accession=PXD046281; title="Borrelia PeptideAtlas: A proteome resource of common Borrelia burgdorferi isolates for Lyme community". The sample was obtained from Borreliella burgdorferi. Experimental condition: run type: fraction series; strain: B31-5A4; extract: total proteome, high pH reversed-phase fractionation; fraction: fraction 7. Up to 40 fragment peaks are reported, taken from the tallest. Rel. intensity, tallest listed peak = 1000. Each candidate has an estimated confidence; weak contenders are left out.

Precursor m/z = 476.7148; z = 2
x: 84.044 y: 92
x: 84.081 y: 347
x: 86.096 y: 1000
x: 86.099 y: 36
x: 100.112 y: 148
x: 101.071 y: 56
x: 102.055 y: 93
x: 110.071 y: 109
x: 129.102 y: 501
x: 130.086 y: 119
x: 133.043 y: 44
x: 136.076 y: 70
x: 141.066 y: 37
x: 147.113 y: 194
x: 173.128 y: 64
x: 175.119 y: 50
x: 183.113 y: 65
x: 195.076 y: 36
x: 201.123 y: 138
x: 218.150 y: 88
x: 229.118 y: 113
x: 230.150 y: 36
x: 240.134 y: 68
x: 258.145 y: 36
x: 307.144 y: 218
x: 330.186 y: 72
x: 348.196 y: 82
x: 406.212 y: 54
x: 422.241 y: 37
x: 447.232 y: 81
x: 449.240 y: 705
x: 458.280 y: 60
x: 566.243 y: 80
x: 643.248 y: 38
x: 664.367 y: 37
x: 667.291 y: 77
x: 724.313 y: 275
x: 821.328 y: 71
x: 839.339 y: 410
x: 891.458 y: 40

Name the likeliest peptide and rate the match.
{"IDAC(+57.02)M(+15.99)QAK": 0.99}

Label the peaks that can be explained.
- y1, 147.113
- y2, 218.150
- y6, 724.313
- y7, 839.339
- b2, 229.118
- y1-H2O, 129.102
- y1-NH3, 130.086
- y7-H2O, 821.328
- a2, 201.123
- Q-NH3 immonium, 84.044
- K-NH3 immonium, 84.081
- L/I immonium, 86.096
- Q immonium, 101.071
- C(cam) immonium, 133.043